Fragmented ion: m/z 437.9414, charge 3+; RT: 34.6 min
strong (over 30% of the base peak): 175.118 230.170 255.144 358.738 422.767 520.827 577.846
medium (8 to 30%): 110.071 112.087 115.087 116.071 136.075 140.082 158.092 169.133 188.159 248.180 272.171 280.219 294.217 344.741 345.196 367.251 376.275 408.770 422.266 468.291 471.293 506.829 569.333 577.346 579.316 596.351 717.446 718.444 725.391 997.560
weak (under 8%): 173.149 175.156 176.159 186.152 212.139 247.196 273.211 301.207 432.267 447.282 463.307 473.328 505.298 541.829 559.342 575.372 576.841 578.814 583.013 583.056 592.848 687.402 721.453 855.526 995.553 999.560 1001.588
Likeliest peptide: [TMT6plex]-K[TMT6plex]EQPVPR
Confidence: almost certain, 99%
Alternatives: none close
Monoisotopic mass: 1310.8076 Da; Precursor mass error: -4.0 ppm; Bond coverage: 6 of 6; From protein: Treacle protein (Tcof1, O08784); Position in protein: 1205-1211; Species: Mus musculus; Order taken from the database: none
Assignments: b3^2 422.77 | intact tag 230.17 | y1 175.12 | y2-17 255.14 | b2^2 358.74 | b5^2 520.83 | b4^2 471.29 | y4 468.29 | y2 272.17 | y1-17 158.09 | y5 596.35 | b1^2 294.22 | y6 725.39 | immonium R-17 112.09 | precursor-17^3 432.27

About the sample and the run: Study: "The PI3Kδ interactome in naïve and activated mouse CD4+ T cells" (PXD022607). Organism of origin: Mus musculus. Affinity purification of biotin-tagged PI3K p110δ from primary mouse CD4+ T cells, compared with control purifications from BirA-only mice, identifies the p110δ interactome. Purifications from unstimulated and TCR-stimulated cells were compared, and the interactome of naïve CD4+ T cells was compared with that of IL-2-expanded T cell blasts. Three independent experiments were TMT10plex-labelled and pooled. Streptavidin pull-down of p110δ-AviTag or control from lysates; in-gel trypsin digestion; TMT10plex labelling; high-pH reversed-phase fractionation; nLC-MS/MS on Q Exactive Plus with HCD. Sample details: material: CD4+ T cell blasts; extract: streptavidin affinity purification; mixed: p110δ-AviTag vs control pull-down, unstimulated vs TCR-stimulated. Digestion enzyme: trypsin. Instrument: Q Exactive Plus, HCD.